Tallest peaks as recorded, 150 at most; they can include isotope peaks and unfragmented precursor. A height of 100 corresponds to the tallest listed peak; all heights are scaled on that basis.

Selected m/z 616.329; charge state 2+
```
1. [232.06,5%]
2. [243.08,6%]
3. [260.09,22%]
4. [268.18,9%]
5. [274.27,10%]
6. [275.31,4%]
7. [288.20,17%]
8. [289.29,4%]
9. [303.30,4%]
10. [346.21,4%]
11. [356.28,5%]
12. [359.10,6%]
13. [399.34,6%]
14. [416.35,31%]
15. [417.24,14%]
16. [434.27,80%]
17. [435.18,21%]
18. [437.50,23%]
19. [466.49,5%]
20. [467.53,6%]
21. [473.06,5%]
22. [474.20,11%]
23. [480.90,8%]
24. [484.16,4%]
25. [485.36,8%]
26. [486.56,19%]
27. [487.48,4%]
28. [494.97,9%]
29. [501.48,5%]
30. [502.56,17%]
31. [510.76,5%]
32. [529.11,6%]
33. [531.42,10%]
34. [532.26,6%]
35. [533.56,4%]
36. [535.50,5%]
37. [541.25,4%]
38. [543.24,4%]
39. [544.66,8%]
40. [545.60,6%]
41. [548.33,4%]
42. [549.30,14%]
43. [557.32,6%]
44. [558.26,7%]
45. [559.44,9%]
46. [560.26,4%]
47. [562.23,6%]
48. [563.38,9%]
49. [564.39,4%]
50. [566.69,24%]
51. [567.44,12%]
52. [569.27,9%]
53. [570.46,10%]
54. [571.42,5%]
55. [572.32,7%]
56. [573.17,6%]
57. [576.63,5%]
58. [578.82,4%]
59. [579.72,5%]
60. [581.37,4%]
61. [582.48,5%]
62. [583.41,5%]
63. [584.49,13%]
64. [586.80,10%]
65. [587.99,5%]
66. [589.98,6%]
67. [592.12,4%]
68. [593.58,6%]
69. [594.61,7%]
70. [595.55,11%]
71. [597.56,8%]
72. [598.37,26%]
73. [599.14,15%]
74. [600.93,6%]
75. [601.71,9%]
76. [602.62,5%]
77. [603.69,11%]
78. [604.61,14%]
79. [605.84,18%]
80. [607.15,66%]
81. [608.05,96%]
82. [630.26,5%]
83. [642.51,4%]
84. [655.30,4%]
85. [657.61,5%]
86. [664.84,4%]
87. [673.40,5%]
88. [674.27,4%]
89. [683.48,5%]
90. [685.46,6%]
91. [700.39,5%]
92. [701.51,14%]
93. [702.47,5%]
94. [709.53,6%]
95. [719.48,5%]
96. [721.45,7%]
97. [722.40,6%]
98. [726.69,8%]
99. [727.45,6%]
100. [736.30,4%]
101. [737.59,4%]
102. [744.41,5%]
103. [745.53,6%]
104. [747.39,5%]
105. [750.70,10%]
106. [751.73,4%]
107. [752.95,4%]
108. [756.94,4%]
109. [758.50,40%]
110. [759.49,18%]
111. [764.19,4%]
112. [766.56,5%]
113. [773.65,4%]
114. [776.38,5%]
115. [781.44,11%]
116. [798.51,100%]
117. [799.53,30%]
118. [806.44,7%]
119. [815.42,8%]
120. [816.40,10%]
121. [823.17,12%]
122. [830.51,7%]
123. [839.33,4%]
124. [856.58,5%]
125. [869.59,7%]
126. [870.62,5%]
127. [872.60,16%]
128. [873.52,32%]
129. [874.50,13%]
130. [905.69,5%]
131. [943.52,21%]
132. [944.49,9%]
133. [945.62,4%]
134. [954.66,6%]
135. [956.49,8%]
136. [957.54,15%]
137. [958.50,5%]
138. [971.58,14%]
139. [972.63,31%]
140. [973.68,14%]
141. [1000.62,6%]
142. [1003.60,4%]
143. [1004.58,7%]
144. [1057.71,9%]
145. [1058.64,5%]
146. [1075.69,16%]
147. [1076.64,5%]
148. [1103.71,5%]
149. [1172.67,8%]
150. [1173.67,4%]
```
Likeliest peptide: RAVVSVADAMGR, almost certain
Formula: C50H90N18O16S
Theoretical neutral mass: 1230.6503 Da
Share of listed intensity explained: 27%
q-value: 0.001
From protein: Uncharacterized protein (CHLRE_12g546600v5, A8IYA1)
Location: 326-337
Taxon: Chlamydomonas reinhardtii
Measured neutral mass: 1230.643 Da
Residues whose order the peaks leave open: V6-A7
Ion assignments:
- y2, 232.06
- y4, 434.27
- y5, 549.30
- y7, 719.48
- y8, 806.44
- y10, 1004.58
- y11, 1075.69
- b7, 683.48
- b8, 798.51
- b9, 869.59
- b10, 1000.62
- b11, 1057.71
- y4-H2O, 416.35
- b8-NH3, 781.44
- a5, 485.36
- parent-H2O++, 607.15
- y4 iso1, 435.18
- b8 iso1, 799.53
- b9 iso1, 870.62
- y11 iso1, 1076.64

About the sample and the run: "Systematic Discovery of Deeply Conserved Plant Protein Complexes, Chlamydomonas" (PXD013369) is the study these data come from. The sample was taken from Chlamydomonas reinhardtii. Sample details: run type: fraction series; strain: UTEX 2337 (cell wall-less); material: whole cells; extract: nuclear extract (CelLytic PN kit); method: size exclusion fractionation (BioSep-SEC-s4000), Orbitrap Fusion; fraction: 34. The peptides result from digestion with trypsin. Fragment m/z values are accurate only to about 0.5.